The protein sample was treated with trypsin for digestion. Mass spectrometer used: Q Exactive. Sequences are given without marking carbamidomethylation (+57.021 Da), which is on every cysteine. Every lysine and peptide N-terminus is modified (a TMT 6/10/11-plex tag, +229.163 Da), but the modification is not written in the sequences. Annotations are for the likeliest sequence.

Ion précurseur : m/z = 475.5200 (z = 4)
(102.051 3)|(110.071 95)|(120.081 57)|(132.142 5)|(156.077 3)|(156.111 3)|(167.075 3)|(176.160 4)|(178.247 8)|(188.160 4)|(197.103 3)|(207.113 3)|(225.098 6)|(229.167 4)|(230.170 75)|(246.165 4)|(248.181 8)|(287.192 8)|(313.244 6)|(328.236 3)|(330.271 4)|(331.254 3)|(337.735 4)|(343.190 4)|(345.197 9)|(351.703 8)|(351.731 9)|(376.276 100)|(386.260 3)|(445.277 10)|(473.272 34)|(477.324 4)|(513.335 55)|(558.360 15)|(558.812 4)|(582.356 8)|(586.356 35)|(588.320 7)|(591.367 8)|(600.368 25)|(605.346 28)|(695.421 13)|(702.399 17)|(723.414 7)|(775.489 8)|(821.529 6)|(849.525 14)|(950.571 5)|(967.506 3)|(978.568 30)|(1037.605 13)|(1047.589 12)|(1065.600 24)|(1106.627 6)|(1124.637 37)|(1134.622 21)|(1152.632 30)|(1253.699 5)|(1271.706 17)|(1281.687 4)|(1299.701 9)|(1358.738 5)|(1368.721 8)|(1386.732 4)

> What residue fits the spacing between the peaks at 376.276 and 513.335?
Difference 137.059, in line with histidine (H) (residue mass 137.059).

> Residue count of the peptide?
10 residues in total.

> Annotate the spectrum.
y1 +K = 376.28, y2 +H = 513.34, y3 +S = 600.37, b1 +D = 345.20, b2^2+ +K = 351.73, b3 +F = 849.53, b4 +E = 978.57, b5 +S = 1065.60, b6 +S = 1152.63, b7 +F = 1299.70, b8 +S = 1386.73, y3-H2O = 582.36, b5-H2O = 1047.59, b6-H2O = 1134.62, b7-H2O = 1281.69, b8-H2O = 1368.72, a3 = 821.53, a4 = 950.57, a5 = 1037.61, a6 = 1124.64, a7 = 1271.71, a8 = 1358.74, int SH-CO = 197.10, int SH = 225.10, immonium H = 110.07, immonium F = 120.08, cleaved tag = 230.17

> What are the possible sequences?
DKFESSFSHK (almost certain)

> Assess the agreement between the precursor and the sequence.
Error +0.1 ppm vs. calculated m/z 475.5199.

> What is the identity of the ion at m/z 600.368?
The signal at m/z 600.368 corresponds to y3, namely the last 3 residues (SHK), charge 1+.

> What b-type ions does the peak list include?
b1, b2, b3, b4, b5, b6, b7 and b8.

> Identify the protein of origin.
Ubiquitin-like modifier-activating enzyme 6 (UBA6, A0AVT1), residues 643 to 652.